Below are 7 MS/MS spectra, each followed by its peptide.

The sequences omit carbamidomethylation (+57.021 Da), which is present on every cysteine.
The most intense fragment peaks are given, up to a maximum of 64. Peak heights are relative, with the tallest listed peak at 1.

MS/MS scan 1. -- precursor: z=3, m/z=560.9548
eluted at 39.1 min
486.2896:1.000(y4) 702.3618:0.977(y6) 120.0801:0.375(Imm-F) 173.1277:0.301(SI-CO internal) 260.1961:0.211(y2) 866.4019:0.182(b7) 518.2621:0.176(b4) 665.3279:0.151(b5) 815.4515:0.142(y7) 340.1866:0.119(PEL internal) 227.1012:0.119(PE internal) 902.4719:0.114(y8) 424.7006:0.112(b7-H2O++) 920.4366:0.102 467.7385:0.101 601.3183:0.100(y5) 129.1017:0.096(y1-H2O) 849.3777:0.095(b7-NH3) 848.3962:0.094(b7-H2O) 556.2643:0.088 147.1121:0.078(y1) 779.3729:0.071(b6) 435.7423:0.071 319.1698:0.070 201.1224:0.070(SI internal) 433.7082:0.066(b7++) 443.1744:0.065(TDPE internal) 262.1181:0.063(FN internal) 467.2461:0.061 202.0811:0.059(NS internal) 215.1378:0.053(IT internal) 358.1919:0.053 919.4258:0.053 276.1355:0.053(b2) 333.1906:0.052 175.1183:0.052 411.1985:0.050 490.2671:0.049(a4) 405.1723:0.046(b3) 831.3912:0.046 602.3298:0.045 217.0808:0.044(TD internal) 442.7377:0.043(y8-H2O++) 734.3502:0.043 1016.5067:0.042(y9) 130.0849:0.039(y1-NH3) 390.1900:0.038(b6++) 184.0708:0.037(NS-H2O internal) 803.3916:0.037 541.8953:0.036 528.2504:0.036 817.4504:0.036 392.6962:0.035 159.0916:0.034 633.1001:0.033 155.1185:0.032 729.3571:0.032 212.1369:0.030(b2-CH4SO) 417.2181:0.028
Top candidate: M(ox)KEIFNSITDPELK - 0.99
Formula: C74H121N17O25S | Share of listed intensity explained: 81% | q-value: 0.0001 | Precursor neutral mass: 1679.843 Da

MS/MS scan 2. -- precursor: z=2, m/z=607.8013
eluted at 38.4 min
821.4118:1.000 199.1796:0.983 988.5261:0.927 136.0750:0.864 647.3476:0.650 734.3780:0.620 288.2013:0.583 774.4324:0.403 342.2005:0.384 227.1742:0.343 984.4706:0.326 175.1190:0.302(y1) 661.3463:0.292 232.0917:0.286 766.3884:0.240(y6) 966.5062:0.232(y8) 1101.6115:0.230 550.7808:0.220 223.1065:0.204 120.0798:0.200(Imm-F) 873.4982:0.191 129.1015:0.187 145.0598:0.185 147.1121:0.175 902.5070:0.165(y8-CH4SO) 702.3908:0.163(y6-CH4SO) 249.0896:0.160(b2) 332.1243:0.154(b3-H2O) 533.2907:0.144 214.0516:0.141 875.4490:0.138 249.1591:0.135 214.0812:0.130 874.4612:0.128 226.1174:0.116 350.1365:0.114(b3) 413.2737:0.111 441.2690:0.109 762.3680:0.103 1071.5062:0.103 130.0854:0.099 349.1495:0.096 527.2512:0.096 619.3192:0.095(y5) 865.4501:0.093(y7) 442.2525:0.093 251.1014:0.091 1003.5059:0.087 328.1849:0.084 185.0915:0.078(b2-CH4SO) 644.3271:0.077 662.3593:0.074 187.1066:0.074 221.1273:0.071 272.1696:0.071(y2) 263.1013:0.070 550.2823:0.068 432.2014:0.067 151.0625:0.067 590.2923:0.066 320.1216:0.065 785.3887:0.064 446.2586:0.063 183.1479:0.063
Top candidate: TM(ox)TVFSLM(ox)PR - 0.90
Formula: C52H87N13O16S2 | Share of listed intensity explained: 15% | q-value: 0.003 | Precursor neutral mass: 1213.588 Da

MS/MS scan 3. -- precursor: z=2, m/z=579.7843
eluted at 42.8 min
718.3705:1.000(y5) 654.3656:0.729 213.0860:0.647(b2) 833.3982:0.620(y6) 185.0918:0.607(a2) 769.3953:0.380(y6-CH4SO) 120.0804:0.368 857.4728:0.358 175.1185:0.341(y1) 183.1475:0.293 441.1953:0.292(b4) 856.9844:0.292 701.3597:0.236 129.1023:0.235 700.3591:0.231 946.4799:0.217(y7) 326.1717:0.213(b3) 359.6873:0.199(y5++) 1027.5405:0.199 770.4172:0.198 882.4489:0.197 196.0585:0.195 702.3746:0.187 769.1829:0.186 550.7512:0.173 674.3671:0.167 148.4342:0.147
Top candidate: DPIDPM(ox)IWR - 0.99
Formula: C52H79N13O15S | Share of listed intensity explained: 51% | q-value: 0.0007 | Precursor neutral mass: 1157.554 Da

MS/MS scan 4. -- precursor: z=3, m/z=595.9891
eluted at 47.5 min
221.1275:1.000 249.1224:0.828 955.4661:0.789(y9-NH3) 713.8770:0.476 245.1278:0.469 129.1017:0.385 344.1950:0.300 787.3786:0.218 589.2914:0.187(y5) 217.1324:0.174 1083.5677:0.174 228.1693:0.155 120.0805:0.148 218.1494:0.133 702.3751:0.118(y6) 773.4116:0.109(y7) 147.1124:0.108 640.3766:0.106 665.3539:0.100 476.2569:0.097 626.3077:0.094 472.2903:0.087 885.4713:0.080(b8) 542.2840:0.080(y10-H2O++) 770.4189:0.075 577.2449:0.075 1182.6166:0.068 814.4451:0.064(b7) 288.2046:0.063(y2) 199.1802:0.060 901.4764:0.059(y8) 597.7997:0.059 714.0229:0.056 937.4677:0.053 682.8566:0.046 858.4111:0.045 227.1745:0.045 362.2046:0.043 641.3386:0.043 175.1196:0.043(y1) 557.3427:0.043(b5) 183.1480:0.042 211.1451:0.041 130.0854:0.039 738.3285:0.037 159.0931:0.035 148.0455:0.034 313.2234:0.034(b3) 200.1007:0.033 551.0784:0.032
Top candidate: KAILMQEAQALGDEIR - 0.99
Formula: C76H132N22O25S | Share of listed intensity explained: 22% | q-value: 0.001 | Precursor neutral mass: 1784.945 Da

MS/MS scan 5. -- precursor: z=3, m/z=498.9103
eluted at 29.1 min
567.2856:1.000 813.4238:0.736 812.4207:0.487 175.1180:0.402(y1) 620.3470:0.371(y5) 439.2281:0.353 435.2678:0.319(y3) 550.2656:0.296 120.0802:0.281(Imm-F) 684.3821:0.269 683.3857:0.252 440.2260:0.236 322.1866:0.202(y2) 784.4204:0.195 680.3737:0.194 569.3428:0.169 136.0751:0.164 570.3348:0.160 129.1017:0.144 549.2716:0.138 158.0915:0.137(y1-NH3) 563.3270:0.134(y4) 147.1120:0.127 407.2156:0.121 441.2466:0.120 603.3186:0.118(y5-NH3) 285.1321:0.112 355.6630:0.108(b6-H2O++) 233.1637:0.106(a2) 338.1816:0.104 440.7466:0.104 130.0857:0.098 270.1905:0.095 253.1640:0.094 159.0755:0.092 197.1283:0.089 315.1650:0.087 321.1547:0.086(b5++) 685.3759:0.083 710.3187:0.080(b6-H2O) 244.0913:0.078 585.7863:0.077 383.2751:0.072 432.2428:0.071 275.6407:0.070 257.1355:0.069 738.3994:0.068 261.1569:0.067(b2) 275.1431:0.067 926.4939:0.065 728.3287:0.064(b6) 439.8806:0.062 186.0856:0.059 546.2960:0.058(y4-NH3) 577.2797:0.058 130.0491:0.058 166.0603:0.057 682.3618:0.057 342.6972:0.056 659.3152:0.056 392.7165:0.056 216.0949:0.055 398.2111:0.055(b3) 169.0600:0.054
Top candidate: IFHNESM(ox)GQLFR - 0.99
Formula: C66H99N19O19S | Share of listed intensity explained: 26% | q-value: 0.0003 | Precursor neutral mass: 1493.709 Da

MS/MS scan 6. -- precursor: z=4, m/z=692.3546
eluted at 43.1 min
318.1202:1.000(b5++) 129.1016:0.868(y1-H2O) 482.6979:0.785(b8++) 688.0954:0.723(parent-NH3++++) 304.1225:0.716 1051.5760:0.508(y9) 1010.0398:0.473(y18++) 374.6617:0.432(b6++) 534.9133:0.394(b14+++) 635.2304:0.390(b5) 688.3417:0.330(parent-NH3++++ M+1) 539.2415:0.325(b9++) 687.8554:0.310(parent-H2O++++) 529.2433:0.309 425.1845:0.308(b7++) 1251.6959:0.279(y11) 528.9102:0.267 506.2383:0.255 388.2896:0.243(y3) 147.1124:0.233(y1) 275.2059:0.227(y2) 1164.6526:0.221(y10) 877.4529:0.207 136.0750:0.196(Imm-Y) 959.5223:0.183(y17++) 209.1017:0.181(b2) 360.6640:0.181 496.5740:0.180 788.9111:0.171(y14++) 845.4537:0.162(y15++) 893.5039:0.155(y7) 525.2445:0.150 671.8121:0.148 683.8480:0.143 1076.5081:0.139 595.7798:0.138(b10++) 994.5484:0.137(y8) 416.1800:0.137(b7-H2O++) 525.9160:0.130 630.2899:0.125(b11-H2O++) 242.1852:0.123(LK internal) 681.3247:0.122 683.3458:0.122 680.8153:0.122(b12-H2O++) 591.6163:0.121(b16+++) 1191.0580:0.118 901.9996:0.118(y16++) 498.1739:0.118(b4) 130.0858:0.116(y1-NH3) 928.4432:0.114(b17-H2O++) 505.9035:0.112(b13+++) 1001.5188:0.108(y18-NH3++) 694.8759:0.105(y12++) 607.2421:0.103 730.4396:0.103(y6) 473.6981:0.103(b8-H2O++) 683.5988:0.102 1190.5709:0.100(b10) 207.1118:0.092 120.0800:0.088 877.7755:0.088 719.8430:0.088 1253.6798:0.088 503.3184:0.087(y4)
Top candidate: HAECHLTDILSTHSLGTYNLDLKK - 0.99
Formula: C120H192N34O39S | Share of listed intensity explained: 74% | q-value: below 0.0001 | Precursor neutral mass: 2765.389 Da

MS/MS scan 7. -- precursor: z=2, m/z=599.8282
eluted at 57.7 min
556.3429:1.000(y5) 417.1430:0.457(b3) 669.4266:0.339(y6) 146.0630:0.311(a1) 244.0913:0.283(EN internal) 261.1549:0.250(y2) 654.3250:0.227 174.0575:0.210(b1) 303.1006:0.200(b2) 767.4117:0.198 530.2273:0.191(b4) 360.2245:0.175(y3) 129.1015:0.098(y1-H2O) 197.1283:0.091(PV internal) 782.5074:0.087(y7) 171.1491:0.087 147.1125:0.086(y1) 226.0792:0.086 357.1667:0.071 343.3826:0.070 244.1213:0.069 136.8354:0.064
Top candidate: (ac)-MENLIPVVNK - 0.99
Formula: C53H91N13O16S | Share of listed intensity explained: 81% | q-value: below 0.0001 | Precursor neutral mass: 1197.642 Da

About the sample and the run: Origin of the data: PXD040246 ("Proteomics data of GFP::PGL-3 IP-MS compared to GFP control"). The sample was taken from Caenorhabditis elegans. Sample conditions: material: embryos; treatment: heat stress (26 °C); extract: GFP-Trap immunoprecipitation. The protease used was trypsin. MS2 spectra: HCD, acquired on Orbitrap Exploris 480.